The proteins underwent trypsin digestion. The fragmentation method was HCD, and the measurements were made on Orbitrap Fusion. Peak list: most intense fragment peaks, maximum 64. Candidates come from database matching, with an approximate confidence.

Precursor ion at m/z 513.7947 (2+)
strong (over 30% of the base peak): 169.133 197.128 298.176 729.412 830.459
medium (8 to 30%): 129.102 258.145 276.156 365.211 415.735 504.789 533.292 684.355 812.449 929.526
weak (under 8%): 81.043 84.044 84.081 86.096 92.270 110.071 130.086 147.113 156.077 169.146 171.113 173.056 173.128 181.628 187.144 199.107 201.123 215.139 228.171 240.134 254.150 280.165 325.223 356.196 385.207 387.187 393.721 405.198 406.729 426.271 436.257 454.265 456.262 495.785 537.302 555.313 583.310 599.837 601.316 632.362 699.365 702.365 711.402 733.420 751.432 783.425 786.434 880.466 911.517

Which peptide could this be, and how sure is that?
PVTPVKEEK [very high]

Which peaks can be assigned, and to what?
y1 +K at 147.113; y2 +E at 276.156; y3 +E at 405.198; y4 +K at 533.292; y5 +V at 632.362; y6 +P at 729.412; y6²⁺ at 365.211; y7 +T at 830.459; y7²⁺ at 415.735; y8 +V at 929.526; b2 +PV at 197.128; b3 +T at 298.176; b7 at 751.432; y1-H2O at 129.102; y1-NH3 at 130.086; y2-H2O at 258.145; y3-H2O at 387.187; y6-H2O at 711.402; y7-H2O at 812.449; y7-H2O²⁺ at 406.729; y8-H2O at 911.517; y8-H2O²⁺ at 456.262; b3-H2O at 280.165; b7-H2O at 733.420; a2 at 169.133; precursor-H2O²⁺ at 504.789; int TP-CO at 171.113; int VT-CO at 173.128; int TP at 199.107; int VT at 201.123; int VK at 228.171; int PVK at 325.223; int TPVK at 426.271; int PVKE at 454.265; int PVKEE at 583.310; imm E-H2O at 84.044; imm K-NH3 at 84.081

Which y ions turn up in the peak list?
y1, y2, y3, y4, y5, y6, y7 and y8.

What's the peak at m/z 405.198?
At m/z 405.198 the ion is y3, which denotes the last 3 residues (EEK), charge 1+.

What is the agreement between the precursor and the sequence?
-0.8 ppm, based on a calculated m/z of 513.7951.

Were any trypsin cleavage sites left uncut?
n = 1; after K6.